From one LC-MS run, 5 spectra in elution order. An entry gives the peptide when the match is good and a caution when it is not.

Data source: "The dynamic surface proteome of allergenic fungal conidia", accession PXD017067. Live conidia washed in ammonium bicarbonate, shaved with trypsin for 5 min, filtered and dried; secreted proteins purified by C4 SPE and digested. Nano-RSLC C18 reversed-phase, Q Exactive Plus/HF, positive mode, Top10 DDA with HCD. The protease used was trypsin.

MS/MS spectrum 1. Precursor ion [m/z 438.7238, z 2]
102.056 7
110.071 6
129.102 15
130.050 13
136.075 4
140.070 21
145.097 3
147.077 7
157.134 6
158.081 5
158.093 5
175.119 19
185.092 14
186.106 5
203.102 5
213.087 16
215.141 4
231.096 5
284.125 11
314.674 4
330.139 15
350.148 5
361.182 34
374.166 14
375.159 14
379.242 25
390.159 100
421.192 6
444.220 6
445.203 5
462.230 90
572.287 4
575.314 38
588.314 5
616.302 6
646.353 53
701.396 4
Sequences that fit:
  ETALTGER, highly likely
Precursor mass error: -2.1 ppm
Bonds covered: 5 of 7
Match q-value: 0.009
From protein: FAD-linked oxidoreductase fmqD (fmqD, Q4WLW6)
Position in protein: 162-169
Neutral mass: 875.433 Da
Order not shown by the fragments: E1-T2, G6-E7
What each peak is:
* 102.056 = a_1
* 158.093 = y_1-NH3
* 175.119 = y_1
* 203.102 = a_2
* 213.087 = b_2-H2O
* 215.141 = internal LT
* 231.096 = b_2
* 284.125 = b_3-H2O
* 314.674 = y_6-H2O++
* 361.182 = y_3
* 444.220 = y_4-H2O
* 445.203 = y_4-NH3
* 462.230 = y_4
* 575.314 = y_5
* 646.353 = y_6

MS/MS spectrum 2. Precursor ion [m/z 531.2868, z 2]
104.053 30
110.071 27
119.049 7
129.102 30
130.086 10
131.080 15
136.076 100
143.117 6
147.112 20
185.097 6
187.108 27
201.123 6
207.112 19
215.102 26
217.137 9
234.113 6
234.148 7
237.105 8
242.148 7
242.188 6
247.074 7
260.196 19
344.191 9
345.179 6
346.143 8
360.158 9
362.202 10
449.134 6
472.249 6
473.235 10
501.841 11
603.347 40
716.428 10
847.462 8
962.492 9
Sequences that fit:
  VDMLLQQSK, almost certain
Precursor mass error: +0.3 ppm
Bonds covered: 7 of 8
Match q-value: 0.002
From protein: Probable mannosyl-oligosaccharide alpha-1,2-mannosidase 1B (mns1B, Q4WRZ5)
Position in protein: 144-152
Neutral mass: 1060.559 Da
Order not shown by the fragments: L5-Q6
What each peak is:
* 104.053 = immonium M
* 129.102 = y_1-H2O
* 130.086 = y_1-NH3
* 147.112 = y_1
* 187.108 = a_2
* 215.102 = b_2
* 234.148 = y_2
* 242.148 = internal LQ
* 247.074 = internal DM
* 344.191 = y_3-H2O
* 345.179 = y_3-NH3
* 346.143 = b_3
* 360.158 = internal DML
* 362.202 = y_3
* 472.249 = y_4-H2O
* 473.235 = y_4-NH3
* 603.347 = y_5
* 716.428 = y_6
* 847.462 = y_7
* 962.492 = y_8

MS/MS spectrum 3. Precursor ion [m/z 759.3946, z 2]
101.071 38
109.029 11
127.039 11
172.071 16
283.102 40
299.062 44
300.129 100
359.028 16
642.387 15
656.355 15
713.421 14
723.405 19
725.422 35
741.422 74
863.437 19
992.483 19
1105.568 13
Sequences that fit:
  NGQILESISGSDAVK, highly likely
Precursor mass error: +0.9 ppm
Bonds covered: 5 of 14
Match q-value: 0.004
From protein: Thioredoxin, putative (AFUA_2G14960, Q4X024)
Position in protein: 90-104
Neutral mass: 1516.775 Da
Order not shown by the fragments: N1-G2, S7-K15
What each peak is:
* 101.071 = immonium Q
* 172.071 = b_2
* 283.102 = b_3-NH3
* 300.129 = b_3
* 863.437 = y_9
* 992.483 = y_10
* 1105.568 = y_11

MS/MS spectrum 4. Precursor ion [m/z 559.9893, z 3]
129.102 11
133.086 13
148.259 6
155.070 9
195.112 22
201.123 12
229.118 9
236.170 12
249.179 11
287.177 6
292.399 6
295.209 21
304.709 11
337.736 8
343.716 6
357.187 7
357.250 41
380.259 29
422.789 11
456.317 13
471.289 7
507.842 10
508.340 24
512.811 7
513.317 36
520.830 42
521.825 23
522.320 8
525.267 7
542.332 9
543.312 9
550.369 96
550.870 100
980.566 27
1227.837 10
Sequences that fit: no peptide assigned
Neutral mass: 1676.946 Da

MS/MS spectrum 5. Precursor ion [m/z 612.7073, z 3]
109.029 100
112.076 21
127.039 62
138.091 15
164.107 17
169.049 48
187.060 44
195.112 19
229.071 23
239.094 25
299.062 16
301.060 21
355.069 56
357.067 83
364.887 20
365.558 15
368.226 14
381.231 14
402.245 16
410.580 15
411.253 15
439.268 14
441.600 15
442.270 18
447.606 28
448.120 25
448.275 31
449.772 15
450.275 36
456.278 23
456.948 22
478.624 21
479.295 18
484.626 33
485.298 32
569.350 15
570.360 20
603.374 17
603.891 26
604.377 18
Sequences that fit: no confident match
Neutral mass: 1835.100 Da